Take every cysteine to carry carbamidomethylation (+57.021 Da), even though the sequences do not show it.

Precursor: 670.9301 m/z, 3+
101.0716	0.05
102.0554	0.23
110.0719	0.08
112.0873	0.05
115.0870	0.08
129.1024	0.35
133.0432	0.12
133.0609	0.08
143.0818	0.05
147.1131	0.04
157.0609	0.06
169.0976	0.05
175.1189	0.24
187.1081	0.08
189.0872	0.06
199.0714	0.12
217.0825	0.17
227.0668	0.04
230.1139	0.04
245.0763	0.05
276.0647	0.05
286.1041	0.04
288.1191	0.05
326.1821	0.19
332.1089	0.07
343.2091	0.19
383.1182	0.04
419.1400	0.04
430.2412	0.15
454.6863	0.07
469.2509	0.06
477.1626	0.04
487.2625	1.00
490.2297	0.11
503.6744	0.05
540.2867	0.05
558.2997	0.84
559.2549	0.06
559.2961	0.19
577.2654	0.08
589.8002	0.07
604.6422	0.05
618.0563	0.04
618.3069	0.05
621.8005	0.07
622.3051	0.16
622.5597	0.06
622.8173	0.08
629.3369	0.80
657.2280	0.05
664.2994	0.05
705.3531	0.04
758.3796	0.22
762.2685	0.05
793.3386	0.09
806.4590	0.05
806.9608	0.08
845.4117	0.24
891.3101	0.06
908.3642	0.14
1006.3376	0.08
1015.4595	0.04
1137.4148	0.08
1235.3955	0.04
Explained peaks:
* 102.06 = Imm-E
* 112.09 = Imm-R-NH3
* 115.09 = int AA-CO
* 133.04 = Imm-C(cam)
* 143.08 = int AA
* 169.10 = int PA
* 175.12 = y1
* 189.09 = int ES-CO
* 199.07 = int ES-H2O
* 217.08 = int ES
* 227.07 = int ED-H2O
* 245.08 = int ED
* 276.06 = int DC
* 288.12 = int SEA
* 326.18 = y3-NH3
* 332.11 = int SED
* 343.21 = y3
* 419.14 = int SSED
* 430.24 = y4
* 454.69 = b8-H3PO4(2+)
* 469.25 = y5-H2O
* 487.26 = y5
* 490.23 = b4-H3PO4
* 503.67 = b8(2+)
* 540.29 = y6-H2O
* 558.30 = y6
* 559.30 = y6 isotope
* 577.27 = b5-H3PO4
* 629.34 = y7
* 657.23 = b5-H2O
* 664.30 = b6-H3PO4
* 758.38 = y8
* 762.27 = b6
* 793.34 = b7-H3PO4
* 845.41 = y9
* 891.31 = b7
* 908.36 = b8-H3PO4
* 1006.34 = b8
* 1235.40 = b10-H2O
Assignment: KS[+79.9663]YESSEDCSEAAGSPAR
Est. probability: 85%
Alternative assignments: KSYES[+79.9663]SEDCSEAAGSPAR - 10%
These differ only in where the modification sits.
Calculated monoisotopic mass: 2009.7674 Da
Taxon: Homo sapiens
Observed mass: 2009.768 Da
Residues the ladder does not order: K1-S6, P16-A17

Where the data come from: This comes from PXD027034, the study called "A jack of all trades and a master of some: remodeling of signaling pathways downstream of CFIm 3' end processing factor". The sample originates from Homo sapiens. Sample conditions: material: cultured cells (cell line). Spectra from Q Exactive HF.